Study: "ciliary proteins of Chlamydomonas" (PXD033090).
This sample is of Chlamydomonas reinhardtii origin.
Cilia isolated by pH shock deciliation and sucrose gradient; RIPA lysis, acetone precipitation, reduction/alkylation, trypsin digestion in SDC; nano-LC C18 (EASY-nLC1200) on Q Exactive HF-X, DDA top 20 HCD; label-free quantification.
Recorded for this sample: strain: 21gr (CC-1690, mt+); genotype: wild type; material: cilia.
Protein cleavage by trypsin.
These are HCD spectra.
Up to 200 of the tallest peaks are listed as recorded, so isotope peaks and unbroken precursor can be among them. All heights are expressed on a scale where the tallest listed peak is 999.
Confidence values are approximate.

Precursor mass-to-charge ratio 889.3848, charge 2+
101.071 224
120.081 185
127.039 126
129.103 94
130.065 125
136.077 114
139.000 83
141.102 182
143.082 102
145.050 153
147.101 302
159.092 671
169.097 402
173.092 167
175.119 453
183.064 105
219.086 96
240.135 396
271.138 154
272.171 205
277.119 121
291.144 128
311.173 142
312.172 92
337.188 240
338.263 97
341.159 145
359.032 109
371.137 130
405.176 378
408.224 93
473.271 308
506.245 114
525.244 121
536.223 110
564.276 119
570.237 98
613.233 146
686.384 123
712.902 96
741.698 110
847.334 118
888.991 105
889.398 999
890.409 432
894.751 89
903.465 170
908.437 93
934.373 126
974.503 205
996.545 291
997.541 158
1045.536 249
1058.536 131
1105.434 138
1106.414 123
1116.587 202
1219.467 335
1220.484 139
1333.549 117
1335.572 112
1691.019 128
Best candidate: ATWSLNGNSYAYC[Carbamidomethyl]DR
Certainty: 99%
Elemental formula: C76H108N22O26S
Mass error: +1.4 ppm
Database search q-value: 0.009
Observed mass: 1776.755 Da
Order not fixed by the main ion series: A1-T2, W3-L5, G7-N8, Y10-A11, Y12-D14
Fragment matches: 136.077 (imm. Y) | 159.092 (imm. W) | 173.092 (b(2)) | 175.119 (y(1)) | 341.159 (b(3)-18) | 613.233 (y(4)) | 847.334 (y(6)) | 934.373 (y(7)) | 1105.434 (y(9)) | 1219.467 (y(10))